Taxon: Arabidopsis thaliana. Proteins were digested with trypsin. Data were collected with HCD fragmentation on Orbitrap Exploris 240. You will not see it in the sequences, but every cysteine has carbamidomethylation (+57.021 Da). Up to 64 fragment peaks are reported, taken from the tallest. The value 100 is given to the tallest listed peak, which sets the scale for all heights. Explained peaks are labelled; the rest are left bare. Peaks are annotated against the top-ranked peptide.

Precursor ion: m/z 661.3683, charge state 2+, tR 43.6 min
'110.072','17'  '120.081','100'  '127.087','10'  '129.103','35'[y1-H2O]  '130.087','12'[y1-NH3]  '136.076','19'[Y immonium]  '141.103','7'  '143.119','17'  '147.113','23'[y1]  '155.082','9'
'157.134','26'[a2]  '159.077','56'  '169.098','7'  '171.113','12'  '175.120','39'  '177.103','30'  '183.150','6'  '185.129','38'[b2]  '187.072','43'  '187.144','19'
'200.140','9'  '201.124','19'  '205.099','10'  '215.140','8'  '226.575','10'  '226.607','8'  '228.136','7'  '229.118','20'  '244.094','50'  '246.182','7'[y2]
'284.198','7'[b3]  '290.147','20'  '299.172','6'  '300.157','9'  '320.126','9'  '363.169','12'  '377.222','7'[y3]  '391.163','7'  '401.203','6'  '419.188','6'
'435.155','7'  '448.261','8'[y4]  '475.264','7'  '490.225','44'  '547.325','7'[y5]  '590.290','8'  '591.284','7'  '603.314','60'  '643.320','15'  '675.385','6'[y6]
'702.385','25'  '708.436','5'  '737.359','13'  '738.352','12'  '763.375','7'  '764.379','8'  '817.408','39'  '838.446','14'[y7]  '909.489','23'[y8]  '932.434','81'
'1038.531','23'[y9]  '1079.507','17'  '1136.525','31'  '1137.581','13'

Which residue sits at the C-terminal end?
Lysine [K].

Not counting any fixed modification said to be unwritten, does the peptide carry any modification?
No.

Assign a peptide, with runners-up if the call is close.
LAVEAYQVAMVK
Chance of being right: 99%
Likely co-fragmented peptide: DAGFDDVIAEDR (2+, m/z 661.80): y1 175.120, b2 187.072, b3 244.094, y2 290.147, b4 391.163, y3 419.188, y4 490.225, y5 603.314, y7 817.408, y8 932.434, y9 1079.507, y10 1136.525